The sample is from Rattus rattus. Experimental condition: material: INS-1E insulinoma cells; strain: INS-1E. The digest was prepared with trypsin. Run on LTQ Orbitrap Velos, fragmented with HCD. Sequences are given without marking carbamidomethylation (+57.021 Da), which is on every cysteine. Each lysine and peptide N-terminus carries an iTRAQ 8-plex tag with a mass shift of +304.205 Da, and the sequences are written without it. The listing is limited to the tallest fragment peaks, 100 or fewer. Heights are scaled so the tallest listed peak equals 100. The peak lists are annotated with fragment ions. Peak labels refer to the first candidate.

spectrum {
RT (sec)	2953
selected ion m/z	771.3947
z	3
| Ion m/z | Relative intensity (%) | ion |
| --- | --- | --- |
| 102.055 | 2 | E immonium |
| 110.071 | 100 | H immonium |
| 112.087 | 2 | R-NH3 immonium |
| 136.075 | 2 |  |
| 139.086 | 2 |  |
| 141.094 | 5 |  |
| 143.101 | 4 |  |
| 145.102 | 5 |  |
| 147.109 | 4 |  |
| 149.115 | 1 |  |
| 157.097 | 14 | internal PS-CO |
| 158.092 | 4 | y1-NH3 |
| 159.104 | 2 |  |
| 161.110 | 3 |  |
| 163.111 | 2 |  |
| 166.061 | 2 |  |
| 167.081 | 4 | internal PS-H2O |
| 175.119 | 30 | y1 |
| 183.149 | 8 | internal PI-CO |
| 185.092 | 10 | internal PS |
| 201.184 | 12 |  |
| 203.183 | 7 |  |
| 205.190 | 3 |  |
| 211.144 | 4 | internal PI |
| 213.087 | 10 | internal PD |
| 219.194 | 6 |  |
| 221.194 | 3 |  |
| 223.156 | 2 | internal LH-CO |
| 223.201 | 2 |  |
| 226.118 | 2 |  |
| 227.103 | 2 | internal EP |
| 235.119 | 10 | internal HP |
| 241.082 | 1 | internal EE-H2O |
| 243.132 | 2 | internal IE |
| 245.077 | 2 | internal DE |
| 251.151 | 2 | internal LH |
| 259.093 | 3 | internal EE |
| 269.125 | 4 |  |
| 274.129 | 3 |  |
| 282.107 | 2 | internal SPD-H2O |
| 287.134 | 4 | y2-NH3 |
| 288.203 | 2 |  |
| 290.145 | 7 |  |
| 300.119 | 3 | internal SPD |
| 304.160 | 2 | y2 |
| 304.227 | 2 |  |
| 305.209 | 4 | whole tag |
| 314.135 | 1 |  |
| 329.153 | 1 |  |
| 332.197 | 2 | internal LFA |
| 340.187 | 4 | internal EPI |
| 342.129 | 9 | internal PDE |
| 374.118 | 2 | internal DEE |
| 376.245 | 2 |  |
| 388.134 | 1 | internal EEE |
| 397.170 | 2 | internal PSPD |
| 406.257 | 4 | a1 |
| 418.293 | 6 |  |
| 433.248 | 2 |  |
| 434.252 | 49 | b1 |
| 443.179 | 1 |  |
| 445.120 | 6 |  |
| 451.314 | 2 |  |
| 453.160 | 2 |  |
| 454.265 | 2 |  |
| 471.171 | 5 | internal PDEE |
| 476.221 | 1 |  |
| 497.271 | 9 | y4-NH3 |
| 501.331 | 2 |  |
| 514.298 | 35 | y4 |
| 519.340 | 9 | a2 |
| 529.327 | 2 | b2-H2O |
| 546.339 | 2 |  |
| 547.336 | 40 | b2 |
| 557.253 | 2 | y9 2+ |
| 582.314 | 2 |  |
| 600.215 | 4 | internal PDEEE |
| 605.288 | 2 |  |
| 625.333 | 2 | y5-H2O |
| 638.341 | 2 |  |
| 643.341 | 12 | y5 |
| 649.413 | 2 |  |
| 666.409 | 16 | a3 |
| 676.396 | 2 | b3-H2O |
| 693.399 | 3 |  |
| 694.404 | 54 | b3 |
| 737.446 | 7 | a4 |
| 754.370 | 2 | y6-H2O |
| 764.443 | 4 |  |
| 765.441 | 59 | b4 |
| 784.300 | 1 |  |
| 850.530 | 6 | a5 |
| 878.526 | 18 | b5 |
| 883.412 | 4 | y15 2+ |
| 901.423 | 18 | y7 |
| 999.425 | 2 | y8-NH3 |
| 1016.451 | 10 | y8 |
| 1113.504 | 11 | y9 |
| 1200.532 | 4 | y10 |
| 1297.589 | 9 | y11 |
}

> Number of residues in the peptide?
Peptide length = 17 residues.

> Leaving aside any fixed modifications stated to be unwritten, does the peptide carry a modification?
No reportable modification.

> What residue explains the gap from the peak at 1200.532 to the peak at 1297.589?
A difference of 97.057 is observed; it matches proline (P), residue mass 97.053.

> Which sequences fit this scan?
#1 ELFALHPSPDEEEPIER, 0.99

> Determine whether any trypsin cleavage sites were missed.
Zero.